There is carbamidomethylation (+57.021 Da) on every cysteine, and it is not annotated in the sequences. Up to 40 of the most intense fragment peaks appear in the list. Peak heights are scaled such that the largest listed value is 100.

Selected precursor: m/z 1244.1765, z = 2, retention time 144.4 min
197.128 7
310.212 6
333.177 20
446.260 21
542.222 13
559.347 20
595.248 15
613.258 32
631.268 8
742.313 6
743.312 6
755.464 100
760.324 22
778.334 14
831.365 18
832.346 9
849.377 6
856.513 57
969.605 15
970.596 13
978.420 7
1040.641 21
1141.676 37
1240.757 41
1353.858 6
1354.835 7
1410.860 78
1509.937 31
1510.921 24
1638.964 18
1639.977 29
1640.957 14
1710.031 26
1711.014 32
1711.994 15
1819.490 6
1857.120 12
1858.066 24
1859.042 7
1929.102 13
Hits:
1) DGTQGTAFAEVGIVTAITPVLLGEK 0.99
PTMs: none
Chemical formula: C111H183N27O37
Monoisotopic mass: 2486.3268 Da
Matched intensity: 77%
Bonds covered: 15 of 24
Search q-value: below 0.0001
Observed mass: 2486.338 Da
Residues whose order the peaks leave open: D1-A7, P19-V20, G23-K25
Peak assignments: int. PV 197.128 | int. PVL 310.212 | y3 333.177 | y4 446.260 | b6-H2O 542.222 | y5 559.347 | b7-H2O 613.258 | b7 631.268 | y7 755.464 | b8-H2O 760.324 | b8 778.334 | b9-H2O 831.365 | b9-NH3 832.346 | b9 849.377 | y8 856.513 | y9 969.605 | b10 978.420 | y10 1040.641 | y11 1141.676 | y12 1240.757 | y13 1353.858 | y14 1410.860 | y15 1509.937 | y16 1638.964 | y16 isotope 1639.977 | y17 1710.031

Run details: The study tests whether the histone-fold protein Bd0055 is an abundant chromatin component in the predatory bacterium Bdellovibrio bacteriovorus. Label-free proteomics was done on whole cell extracts of attack-phase cells and on sucrose-gradient fractions (soluble top fraction versus nucleoid fraction) to measure protein abundance and nucleoid enrichment. This deposit holds whole cell extract runs and top-fraction runs, each in duplicate. Sample details: organism: Bdellovibrio bacteriovorus; material: cells; extract: whole cell extract; method: Q Exactive, HCD, 120 min gradient. Enzyme: trypsin. The spectra were recorded with HCD fragmentation.